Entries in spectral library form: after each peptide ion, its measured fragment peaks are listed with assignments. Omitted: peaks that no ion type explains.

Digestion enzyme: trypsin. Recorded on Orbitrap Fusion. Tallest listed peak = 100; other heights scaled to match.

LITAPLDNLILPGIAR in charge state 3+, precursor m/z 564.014
175.119,8 y_1+
187.144,8 internal IT-CO
199.180,29 a_2+
215.137,5 internal IT
227.175,13 b_2+
246.157,4 y_2+
257.161,27 y_5++
326.170,8 internal PLD
328.222,4 b_3+
381.250,5 b_4-H2O+
416.261,9 y_4+
440.215,7 internal PLDN
513.314,100 y_5+
553.297,18 internal PLDNL
626.398,60 y_6+
646.389,14 y_12++
666.386,11 internal PLDNLI
739.482,41 y_7+
820.452,12 b_8-H2O+
821.438,9 b_8-NH3+
838.464,15 b_8+
933.538,12 b_9-H2O+
951.543,12 b_9+
1046.623,5 b_10-H2O+
Assignment confidence: 99%

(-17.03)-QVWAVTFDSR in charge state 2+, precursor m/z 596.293
120.080,28 Imm-F
159.091,42 Imm-W
175.119,10 y_1+
183.112,11 a_2+
201.123,10 internal VT
262.150,48 y_2+
397.187,86 b_3+
468.224,49 b_4+
524.247,16 y_4+
625.294,100 y_5+
724.362,57 y_6+
Assignment confidence: 99%